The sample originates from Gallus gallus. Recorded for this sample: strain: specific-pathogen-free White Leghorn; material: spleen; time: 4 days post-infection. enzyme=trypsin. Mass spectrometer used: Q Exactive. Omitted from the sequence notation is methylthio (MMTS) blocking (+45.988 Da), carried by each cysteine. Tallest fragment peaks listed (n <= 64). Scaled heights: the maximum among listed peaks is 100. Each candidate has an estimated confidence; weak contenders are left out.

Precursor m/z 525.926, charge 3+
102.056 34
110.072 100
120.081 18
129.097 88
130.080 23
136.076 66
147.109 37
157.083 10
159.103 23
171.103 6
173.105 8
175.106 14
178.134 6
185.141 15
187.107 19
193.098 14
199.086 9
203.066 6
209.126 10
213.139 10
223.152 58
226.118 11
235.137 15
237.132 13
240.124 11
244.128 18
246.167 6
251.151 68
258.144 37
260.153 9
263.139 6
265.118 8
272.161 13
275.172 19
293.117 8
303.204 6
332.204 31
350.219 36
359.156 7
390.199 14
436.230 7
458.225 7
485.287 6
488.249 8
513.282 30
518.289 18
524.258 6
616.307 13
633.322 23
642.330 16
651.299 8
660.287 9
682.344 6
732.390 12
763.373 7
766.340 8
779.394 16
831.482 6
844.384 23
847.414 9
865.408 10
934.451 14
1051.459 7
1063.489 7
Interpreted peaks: 275.172 y2 +QK, 390.199 y3 +D, 518.289 y4 +K, 633.322 y5 +D, 732.390 y6 +V, 847.414 y7 +D, 934.451 y8 +S, 1063.489 y9 +E, 251.151 b2 +HL, 350.219 b3 +V, 513.282 b4 +Y, 642.330 b5 +E, 844.384 b7 +SD, 651.299 b11++, 258.144 y2-NH3, 332.204 b3-H2O, 223.152 a2, 485.287 a4, 203.066 internal SD, 244.128 internal DK, 263.139 internal VY, 359.156 internal DKD, 458.225 internal DVDK, 102.056 E immonium, 110.072 H immonium, 136.076 Y immonium
Sequences that fit:
1) HLVYESDVDKDQK (prob. 99%)
Modifications: none
Monoisotopic mass: 1574.7577 Da
From protein: Reticulocalbin 1 (RCN1, E1BXF4)
Taxon: Gallus gallus
Neutral mass: 1574.756 Da